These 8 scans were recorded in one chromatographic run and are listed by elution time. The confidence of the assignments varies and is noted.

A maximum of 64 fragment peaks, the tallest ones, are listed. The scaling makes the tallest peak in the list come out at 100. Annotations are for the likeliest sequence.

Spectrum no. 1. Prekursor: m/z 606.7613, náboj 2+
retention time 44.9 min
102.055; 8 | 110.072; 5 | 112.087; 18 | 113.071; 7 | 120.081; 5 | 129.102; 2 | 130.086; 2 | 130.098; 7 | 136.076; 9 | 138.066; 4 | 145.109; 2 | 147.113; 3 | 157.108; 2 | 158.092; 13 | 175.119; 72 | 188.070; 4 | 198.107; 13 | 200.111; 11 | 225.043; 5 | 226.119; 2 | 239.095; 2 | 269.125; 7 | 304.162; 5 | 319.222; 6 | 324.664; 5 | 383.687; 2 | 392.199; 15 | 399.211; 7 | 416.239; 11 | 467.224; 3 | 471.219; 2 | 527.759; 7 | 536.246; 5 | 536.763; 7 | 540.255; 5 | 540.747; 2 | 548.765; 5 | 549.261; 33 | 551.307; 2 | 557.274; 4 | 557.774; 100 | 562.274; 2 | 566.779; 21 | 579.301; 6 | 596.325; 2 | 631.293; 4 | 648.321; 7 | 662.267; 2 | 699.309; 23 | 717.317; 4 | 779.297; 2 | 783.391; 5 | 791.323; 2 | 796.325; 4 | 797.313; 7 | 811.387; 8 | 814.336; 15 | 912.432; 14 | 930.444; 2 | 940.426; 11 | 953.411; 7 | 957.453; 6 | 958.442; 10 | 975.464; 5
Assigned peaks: 102.055 -> imm E | 112.087 -> imm R-NH3 | 136.076 -> imm Y | 145.109 -> cleaved tag | 157.108 -> y1-H2O | 158.092 -> y1-NH3 | 175.119 -> y1 | 304.162 -> y2 | 324.664 -> b4-H3PO4++ | 399.211 -> b2-NH3 | 416.239 -> b2 | 467.224 -> y3 | 536.246 -> y4-H3PO4 | 551.307 -> a3 | 557.774 -> precursor-H3PO4++ | 562.274 -> b3-NH3 | 579.301 -> b3 | 648.321 -> b4-H3PO4 | 699.309 -> y5-H3PO4 | 811.387 -> b5-H3PO4 | 814.336 -> y6-H3PO4 | 940.426 -> b6-H3PO4
Likeliest peptide: [iTRAQ4plex]-RDYS[Phospho]YER
Certainty: confident, 99%
Alternative assignments: none found
Mods: an iTRAQ 4-plex tag on the N-terminus and phosphorylation on S4
Calculated monoisotopic mass: 1211.5094 Da
Bond coverage: 5 of 6
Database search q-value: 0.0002
Organism: Mus musculus

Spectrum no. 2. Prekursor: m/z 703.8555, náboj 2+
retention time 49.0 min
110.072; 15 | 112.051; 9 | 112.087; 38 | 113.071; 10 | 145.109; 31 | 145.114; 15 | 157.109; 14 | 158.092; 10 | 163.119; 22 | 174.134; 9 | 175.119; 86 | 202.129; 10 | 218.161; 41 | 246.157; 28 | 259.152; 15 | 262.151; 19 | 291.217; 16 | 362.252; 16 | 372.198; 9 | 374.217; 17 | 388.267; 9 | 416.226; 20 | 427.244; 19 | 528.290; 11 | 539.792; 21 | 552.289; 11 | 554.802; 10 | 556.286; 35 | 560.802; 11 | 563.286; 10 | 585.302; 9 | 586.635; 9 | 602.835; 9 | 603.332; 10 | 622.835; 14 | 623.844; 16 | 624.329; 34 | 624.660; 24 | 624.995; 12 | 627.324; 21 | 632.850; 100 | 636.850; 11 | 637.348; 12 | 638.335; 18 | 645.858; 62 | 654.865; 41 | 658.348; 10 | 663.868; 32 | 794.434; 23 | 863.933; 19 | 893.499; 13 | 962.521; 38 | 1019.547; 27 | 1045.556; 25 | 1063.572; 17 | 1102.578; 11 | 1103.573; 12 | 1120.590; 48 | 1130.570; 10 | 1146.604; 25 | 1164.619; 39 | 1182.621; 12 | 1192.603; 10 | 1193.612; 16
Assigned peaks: 112.087 -> imm R-NH3 | 145.109 -> cleaved tag | 157.109 -> y1-H2O | 158.092 -> y1-NH3 | 175.119 -> y1 | 218.161 -> a1 | 246.157 -> b1 | 416.226 -> b3-H3PO4 | 654.865 -> precursor-H3PO4++ | 794.434 -> y5 | 893.499 -> y6 | 962.521 -> y7-H3PO4 | 1063.572 -> y8-H3PO4
Likeliest peptide: [iTRAQ4plex]-TTS[Phospho]VSK[iTRAQ4plex]MER
Certainty: probable, 90%
Alternative assignments: [iTRAQ4plex]-TT[Phospho]SVSK[iTRAQ4plex]MER - unlikely, 5%
Mods: an iTRAQ 4-plex tag on the N-terminus, phosphorylation on S3 and an iTRAQ 4-plex tag on K6
Calculated monoisotopic mass: 1405.6880 Da
Bond coverage: 4 of 8
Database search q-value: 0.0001
Organism: Mus musculus

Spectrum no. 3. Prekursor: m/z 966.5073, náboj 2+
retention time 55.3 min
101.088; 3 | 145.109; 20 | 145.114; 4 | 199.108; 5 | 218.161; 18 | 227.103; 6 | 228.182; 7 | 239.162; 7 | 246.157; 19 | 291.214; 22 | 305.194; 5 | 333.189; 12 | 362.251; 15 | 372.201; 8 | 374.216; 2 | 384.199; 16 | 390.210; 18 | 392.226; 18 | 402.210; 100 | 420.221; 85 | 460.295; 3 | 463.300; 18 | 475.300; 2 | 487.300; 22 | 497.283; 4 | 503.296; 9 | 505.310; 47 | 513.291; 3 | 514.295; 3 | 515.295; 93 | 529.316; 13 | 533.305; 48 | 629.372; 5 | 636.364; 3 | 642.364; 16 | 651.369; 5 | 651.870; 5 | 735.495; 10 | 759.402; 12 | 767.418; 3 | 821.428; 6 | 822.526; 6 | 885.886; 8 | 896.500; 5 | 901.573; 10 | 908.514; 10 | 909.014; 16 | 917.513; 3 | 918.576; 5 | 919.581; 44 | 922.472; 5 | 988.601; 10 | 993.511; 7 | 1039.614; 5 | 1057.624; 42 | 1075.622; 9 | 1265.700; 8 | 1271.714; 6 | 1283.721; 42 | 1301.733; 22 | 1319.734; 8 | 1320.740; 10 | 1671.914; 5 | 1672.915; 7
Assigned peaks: 145.109 -> cleaved tag | 199.108 -> internal PE-CO | 218.161 -> a1 | 227.103 -> internal PE | 246.157 -> b1 | 291.214 -> y1 | 305.194 -> a2 | 333.189 -> b2 | 362.251 -> y2 | 392.226 -> a3 | 402.210 -> b3-H2O | 420.221 -> b3 | 463.300 -> y3 | 505.310 -> a4 | 515.295 -> b4-H2O | 533.305 -> b4 | 629.372 -> internal PSK[iTRAQ4plex]TA | 651.369 -> y10-H3PO4++ | 651.870 -> y10-H3PO4++ M+1 | 735.495 -> y4 | 759.402 -> b6 | 822.526 -> y5 | 901.573 -> y6-H2O | 917.513 -> precursor-H3PO4++ | 919.581 -> y6 | 988.601 -> y7-H3PO4 | 1301.733 -> y10-H3PO4
Likeliest peptide: [iTRAQ4plex]-TSSLPESS[Phospho]PSK[iTRAQ4plex]TAK[iTRAQ4plex]
Certainty: probable, 95%
Alternative assignments: none found
Mods: an iTRAQ 4-plex tag on the N-terminus, phosphorylation on S8, an iTRAQ 4-plex tag on K11 and an iTRAQ 4-plex tag on K14
Calculated monoisotopic mass: 1930.9978 Da
Bond coverage: 11 of 13
Organism: Mus musculus

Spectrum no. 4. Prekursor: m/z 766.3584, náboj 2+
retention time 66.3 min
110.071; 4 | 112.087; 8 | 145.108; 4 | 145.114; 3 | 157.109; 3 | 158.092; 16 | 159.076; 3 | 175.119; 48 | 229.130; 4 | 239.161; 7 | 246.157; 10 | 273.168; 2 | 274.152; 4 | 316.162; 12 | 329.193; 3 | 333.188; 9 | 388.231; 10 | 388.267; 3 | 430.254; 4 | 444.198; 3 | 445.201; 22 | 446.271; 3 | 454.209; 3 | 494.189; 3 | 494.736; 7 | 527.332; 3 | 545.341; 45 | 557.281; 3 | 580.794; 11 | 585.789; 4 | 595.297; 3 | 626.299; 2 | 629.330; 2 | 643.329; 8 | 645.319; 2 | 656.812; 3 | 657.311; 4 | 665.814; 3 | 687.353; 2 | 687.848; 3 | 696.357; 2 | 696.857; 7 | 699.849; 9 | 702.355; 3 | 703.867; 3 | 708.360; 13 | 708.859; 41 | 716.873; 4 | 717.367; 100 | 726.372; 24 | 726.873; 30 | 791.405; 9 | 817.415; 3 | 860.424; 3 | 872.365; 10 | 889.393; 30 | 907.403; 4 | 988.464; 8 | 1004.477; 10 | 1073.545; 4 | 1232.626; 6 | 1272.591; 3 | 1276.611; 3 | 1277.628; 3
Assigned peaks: 112.087 -> imm R-NH3 | 145.108 -> cleaved tag | 157.109 -> y1-H2O | 158.092 -> y1-NH3 | 159.076 -> internal SA | 175.119 -> y1 | 229.130 -> y2-NH3 | 246.157 -> y2 | 274.152 -> b1 | 316.162 -> y3-NH3 | 333.188 -> y3 | 430.254 -> b2 | 445.201 -> b7-H3PO4++ | 446.271 -> y4 | 494.189 -> b7++ | 494.736 -> b8-H3PO4++ | 527.332 -> y5-H2O | 545.341 -> y5 | 557.281 -> b4-NH3 | 580.794 -> y11-H3PO4++ | 643.329 -> b5-H3PO4 | 717.367 -> precursor-H3PO4++ | 791.405 -> y7 | 860.424 -> y8-H3PO4 | 889.393 -> b7-H3PO4 | 988.464 -> b8-H3PO4 | 1004.477 -> y10-H3PO4
Likeliest peptide: [iTRAQ4plex]-ERSGS[Phospho]MDVISAR
Certainty: probable, 95%
Alternative assignments: none found
Mods: an iTRAQ 4-plex tag on the N-terminus and phosphorylation on S5
Calculated monoisotopic mass: 1530.6983 Da
Bond coverage: 8 of 11
Organism: Mus musculus

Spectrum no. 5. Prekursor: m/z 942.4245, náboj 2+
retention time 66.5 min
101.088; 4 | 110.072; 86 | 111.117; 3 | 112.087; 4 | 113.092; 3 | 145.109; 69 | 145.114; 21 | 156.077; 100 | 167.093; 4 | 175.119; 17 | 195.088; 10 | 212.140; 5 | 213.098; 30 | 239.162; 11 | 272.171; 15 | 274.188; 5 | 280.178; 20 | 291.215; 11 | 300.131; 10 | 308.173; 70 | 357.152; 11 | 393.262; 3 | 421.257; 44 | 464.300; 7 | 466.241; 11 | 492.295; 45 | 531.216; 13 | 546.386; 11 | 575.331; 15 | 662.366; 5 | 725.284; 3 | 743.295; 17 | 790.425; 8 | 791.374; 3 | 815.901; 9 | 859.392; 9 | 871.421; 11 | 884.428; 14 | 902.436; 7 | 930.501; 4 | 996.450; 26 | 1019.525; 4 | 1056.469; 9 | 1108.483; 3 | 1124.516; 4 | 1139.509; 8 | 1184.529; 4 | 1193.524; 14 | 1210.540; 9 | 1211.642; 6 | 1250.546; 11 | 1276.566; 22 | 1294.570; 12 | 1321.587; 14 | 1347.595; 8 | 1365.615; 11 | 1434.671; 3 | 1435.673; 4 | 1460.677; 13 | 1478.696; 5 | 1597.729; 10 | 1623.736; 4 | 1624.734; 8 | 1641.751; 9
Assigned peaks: 110.072 -> imm H | 112.087 -> imm R-NH3 | 145.109 -> cleaved tag | 156.077 -> y1 | 195.088 -> y2-H2O | 213.098 -> y2 | 280.178 -> a1 | 300.131 -> y3 | 308.173 -> b1 | 357.152 -> y4 | 393.262 -> a2 | 421.257 -> b2 | 464.300 -> a3 | 466.241 -> internal PRPD | 492.295 -> b3 | 531.216 -> y6 | 575.331 -> b4-H2O | 662.366 -> b5-H3PO4 | 725.284 -> y8-H2O | 743.295 -> y8 | 790.425 -> b6-H3PO4 | 815.901 -> b15-H3PO4++ | 996.450 -> y10 | 1124.516 -> y11 | 1193.524 -> y12-H3PO4 | 1294.570 -> y13-H3PO4 | 1365.615 -> y14-H3PO4 | 1478.696 -> y15-H3PO4
Likeliest peptide: [iTRAQ4plex]-YLATS[Phospho]QPRPDSSGSGH
Certainty: probable, 85%
Alternative assignments: [iTRAQ4plex]-YLAT[Phospho]SQPRPDSSGSGH - unlikely, 10%
Mods: an iTRAQ 4-plex tag on the N-terminus and phosphorylation on S5
Calculated monoisotopic mass: 1882.8333 Da
Bond coverage: 11 of 15
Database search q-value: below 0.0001
Organism: Mus musculus

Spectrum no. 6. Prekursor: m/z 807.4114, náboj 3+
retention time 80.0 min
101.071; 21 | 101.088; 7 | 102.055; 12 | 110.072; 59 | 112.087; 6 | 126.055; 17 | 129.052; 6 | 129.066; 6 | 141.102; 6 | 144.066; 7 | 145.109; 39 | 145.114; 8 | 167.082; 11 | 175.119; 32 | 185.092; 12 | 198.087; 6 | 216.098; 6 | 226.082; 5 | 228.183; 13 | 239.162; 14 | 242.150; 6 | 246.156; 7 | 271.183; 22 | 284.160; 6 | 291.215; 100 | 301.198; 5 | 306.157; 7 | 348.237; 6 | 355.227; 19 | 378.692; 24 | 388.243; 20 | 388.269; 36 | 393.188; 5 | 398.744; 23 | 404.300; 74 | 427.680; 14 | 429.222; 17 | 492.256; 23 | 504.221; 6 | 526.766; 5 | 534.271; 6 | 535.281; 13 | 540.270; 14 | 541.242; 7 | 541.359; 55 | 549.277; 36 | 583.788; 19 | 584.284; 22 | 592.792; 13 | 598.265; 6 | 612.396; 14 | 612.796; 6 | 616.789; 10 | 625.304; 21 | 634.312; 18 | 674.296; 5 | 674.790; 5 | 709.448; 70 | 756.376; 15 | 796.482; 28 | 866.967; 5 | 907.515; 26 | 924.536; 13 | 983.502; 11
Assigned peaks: 101.071 -> imm Q | 110.072 -> imm H | 112.087 -> imm R-NH3 | 145.109 -> cleaved tag | 167.082 -> internal PS-H2O | 185.092 -> internal PS | 198.087 -> internal QS-H2O | 216.098 -> internal QS | 242.150 -> internal LQ | 271.183 -> y3++ | 291.215 -> y1 | 306.157 -> internal PAH | 355.227 -> y5++ | 378.692 -> b6-H3PO4++ | 388.243 -> b2 | 393.188 -> internal SPAH | 398.744 -> y6++ | 404.300 -> y2 | 427.680 -> b6++ | 492.256 -> b8-H3PO4++ | 541.242 -> b8++ | 541.359 -> y3 | 549.277 -> b9-H3PO4++ | 592.792 -> b10-H3PO4++ | 598.265 -> b9++ | 612.396 -> y4 | 709.448 -> y5 | 756.376 -> b6-H3PO4 | 796.482 -> y6 | 907.515 -> y7-NH3 | 924.536 -> y7 | 983.502 -> b8-H3PO4
Likeliest peptide: [iTRAQ4plex]-SRPSS[Phospho]DLNNSTLQSPAHLK[iTRAQ4plex]
Certainty: possible, 55%
Alternative assignments: [iTRAQ4plex]-SRPS[Phospho]SDLNNSTLQSPAHLK[iTRAQ4plex] - possible, 40%
Organism: Mus musculus

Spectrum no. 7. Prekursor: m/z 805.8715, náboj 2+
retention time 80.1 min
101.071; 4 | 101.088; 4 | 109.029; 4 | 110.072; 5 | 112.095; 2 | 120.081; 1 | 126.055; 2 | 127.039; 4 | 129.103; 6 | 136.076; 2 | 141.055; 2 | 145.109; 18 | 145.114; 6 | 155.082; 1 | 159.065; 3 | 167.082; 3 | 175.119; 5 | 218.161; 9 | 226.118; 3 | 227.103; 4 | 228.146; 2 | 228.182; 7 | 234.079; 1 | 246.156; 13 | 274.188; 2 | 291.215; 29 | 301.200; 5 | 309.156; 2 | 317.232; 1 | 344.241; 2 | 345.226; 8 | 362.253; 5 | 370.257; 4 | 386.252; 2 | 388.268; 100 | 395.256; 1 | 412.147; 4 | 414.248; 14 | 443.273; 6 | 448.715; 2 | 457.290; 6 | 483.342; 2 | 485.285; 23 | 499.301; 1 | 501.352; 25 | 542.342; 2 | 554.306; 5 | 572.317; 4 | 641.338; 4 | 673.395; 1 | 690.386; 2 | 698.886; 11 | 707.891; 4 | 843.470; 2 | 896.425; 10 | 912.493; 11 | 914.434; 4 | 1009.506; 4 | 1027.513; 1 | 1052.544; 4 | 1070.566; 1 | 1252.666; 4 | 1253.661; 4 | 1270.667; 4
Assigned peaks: 145.109 -> cleaved tag | 218.161 -> a1 | 246.156 -> b1 | 274.188 -> y1-NH3 | 291.215 -> y1 | 317.232 -> a2 | 345.226 -> b2 | 370.257 -> y2-H2O | 388.268 -> y2 | 414.248 -> b3-H3PO4 | 483.342 -> y3-H2O | 485.285 -> b4-H3PO4 | 501.352 -> y3 | 572.317 -> b5-H3PO4 | 673.395 -> y5 | 843.470 -> y7-H3PO4
Likeliest peptide: [iTRAQ4plex]-TVS[Phospho]ASS[Phospho]TGDLPK[iTRAQ4plex]
Certainty: likely, 65%
Alternative assignments: [iTRAQ4plex]-TVS[Phospho]ASST[Phospho]GDLPK[iTRAQ4plex] - unlikely, 30%
Organism: Mus musculus

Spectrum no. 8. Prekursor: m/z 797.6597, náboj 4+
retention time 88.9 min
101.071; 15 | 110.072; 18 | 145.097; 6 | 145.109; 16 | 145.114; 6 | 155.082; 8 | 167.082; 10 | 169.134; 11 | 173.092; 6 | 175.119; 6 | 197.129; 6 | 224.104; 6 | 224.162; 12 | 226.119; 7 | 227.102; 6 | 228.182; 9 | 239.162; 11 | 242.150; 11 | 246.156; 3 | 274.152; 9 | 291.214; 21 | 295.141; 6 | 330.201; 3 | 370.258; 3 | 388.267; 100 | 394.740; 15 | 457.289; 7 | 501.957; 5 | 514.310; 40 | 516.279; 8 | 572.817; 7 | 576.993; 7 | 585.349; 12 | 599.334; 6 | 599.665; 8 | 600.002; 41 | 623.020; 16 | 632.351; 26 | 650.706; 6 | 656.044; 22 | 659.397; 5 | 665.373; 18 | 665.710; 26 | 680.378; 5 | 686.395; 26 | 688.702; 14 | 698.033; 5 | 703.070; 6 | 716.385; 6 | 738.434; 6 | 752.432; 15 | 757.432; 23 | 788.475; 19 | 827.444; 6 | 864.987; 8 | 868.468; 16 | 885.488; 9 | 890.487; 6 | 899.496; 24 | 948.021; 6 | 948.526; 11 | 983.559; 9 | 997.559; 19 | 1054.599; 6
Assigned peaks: 101.071 -> imm Q | 145.097 -> internal AT-CO | 145.109 -> cleaved tag | 155.082 -> internal AT-H2O | 169.134 -> internal PV-CO | 173.092 -> internal AT | 197.129 -> internal PV | 226.119 -> internal PQ | 242.150 -> internal IQ | 246.156 -> a1 | 274.152 -> b1 | 291.214 -> y1 | 370.258 -> y2-H2O | 388.267 -> y2 | 394.740 -> b4++ | 457.289 -> y3-H3PO4 | 501.957 -> b9+++ | 514.310 -> y4-H3PO4 | 516.279 -> b3 | 572.817 -> b7++ | 576.993 -> b11+++ | 585.349 -> y5-H3PO4 | 686.395 -> y6-H3PO4 | 698.033 -> b14+++ | 716.385 -> internal PMQSK[iTRAQ4plex] | 752.432 -> b9++ | 757.432 -> y7-H3PO4 | 788.475 -> b4 | 864.987 -> b11++ | 885.488 -> y8-H3PO4 | 899.496 -> b12-H3PO4++ | 948.021 -> b13-H3PO4++ | 948.526 -> b13-H3PO4++ M+1 | 997.559 -> b14-H3PO4++
Likeliest peptide: [iTRAQ4plex]-ELEK[iTRAQ4plex]PMQSK[iTRAQ4plex]PQS[Phospho]PVIQATAGS[Phospho]PK[iTRAQ4plex]
Certainty: confident, 99%
Alternative assignments: none found
Mods: an iTRAQ 4-plex tag on the N-terminus, an iTRAQ 4-plex tag on K4, an iTRAQ 4-plex tag on K9, phosphorylation on S12, phosphorylation on S21 and an iTRAQ 4-plex tag on K23
Calculated monoisotopic mass: 3186.6248 Da
Bond coverage: 9 of 22
Organism: Mus musculus

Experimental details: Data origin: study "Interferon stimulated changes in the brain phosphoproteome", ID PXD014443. Material from Mus musculus was analysed. Conditions of this sample: material: primary astrocytes; extract: singly phosphorylated peptides; fraction: 2. Enzymatic digestion was performed using trypsin. Measurements were performed with Q Exactive as the instrument.